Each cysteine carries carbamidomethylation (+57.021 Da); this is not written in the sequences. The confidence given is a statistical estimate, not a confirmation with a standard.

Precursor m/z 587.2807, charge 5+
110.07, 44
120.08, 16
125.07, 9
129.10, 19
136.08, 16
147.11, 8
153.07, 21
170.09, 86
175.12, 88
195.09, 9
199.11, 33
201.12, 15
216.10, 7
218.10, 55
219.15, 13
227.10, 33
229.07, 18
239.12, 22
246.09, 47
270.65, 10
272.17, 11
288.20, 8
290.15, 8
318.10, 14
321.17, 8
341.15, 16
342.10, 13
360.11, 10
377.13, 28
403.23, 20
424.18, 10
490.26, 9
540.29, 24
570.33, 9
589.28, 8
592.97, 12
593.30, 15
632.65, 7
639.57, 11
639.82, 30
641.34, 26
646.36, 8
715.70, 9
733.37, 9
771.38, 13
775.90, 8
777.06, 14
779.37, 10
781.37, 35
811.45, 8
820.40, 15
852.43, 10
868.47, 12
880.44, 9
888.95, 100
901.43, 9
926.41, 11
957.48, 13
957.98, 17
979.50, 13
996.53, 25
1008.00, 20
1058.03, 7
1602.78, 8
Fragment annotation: y1 +R 175.12; y2 +D 290.15; y3 +L 403.23; y4 +H 540.29; y4(2+) 270.65; y5 +T 641.34; y5(2+) 321.17; y7 +GI 811.45; y8 +G 868.47; y9 +Q 996.53; y13(2+) 775.90; y15(2+) +PE 888.95; y15(3+) 592.97; y16(2+) +H 957.48; y17(2+) +T 1008.00; y20(3+) +NTV 777.06; y22(3+) +PE 852.43; b2 +NM 246.09; b3 +M 377.13; y9-NH3 979.50; y9-NH3(2+) 490.26; y15-NH3(2+) 880.44; b2-NH3 229.07; b3-NH3 360.11; a2 218.10; PE-CO internal 199.11; TV internal 201.12; NT internal 216.10; PE internal 227.10; TH internal 239.12; PEN internal 341.15; PERPWD internal 781.37; H immonium 110.07; y15(3+)+i 593.30; y16(2+)+i 957.98
Candidate: NMMPENTVTHPERPWDQGGITHLDR with an M+1 precursor (confidence 0.85) or NMMPEN[+0.9840]TVTHPERPWDQGGITHLDR (confidence 0.05)
The extra dalton could be deamidation or an isotope peak.
Calculated mass: 2930.3552 Da | Protein match: Protein O-linked-mannose beta-1,4-N-acetylglucosaminyltransferase 2 (POMGNT2, Q8NAT1) | Protein positions: 395-419 | Species: Homo sapiens | Order not shown by the fragments: N1-M2, P4-E5, N6-V8, P11-E12, R13-D16, G19-I20

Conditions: Source species: Homo sapiens. The sample was digested using trypsin. Precursor fragmentation: HCD.